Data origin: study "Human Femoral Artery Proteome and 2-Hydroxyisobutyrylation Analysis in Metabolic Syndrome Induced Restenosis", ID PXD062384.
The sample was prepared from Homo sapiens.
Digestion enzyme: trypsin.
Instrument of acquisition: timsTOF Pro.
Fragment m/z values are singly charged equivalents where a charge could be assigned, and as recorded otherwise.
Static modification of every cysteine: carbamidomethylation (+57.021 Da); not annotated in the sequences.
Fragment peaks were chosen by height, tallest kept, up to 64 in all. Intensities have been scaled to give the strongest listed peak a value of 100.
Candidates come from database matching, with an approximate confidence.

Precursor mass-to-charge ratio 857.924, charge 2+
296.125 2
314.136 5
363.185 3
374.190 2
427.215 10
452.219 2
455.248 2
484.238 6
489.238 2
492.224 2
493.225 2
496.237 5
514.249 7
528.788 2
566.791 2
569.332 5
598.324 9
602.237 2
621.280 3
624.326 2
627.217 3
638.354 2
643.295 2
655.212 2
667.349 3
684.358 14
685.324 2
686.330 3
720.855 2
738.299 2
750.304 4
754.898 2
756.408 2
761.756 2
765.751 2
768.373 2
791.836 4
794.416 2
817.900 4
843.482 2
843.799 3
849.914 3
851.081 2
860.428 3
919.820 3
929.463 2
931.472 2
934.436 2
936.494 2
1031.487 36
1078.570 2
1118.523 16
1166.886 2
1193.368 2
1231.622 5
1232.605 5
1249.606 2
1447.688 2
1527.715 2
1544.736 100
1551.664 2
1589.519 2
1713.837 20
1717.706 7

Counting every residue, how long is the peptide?
Number of residues: 16.

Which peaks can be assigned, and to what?
363.185 [y3 +ESK] | 492.224 [y4 +E] | 621.280 [y5 +E] | 750.304 [y6 +E] | 934.436 [y8 +AI] | 1031.487 [y9 +P] | 1118.523 [y10 +S] | 1231.622 [y11 +L] | 1447.688 [y13 +SE] | 1544.736 [y14 +P] | 484.238 [b5] | 684.358 [b7 +LS] | 1527.715 [y14-NH3] | 296.125 [PSE-H2O internal] | 314.136 [PSE internal] | 514.249 [PSELS internal]

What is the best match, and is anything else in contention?
GLPSELSPAIEEEESK
Probability correct: 99%
Lower-ranked matches: -

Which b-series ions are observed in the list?
b5 and b7.

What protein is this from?
Inositol 1,4,5-triphosphate receptor associated 1 (IRAG1, Q9Y6F6), residues 475 to 490.

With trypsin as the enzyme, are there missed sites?
Count: 0.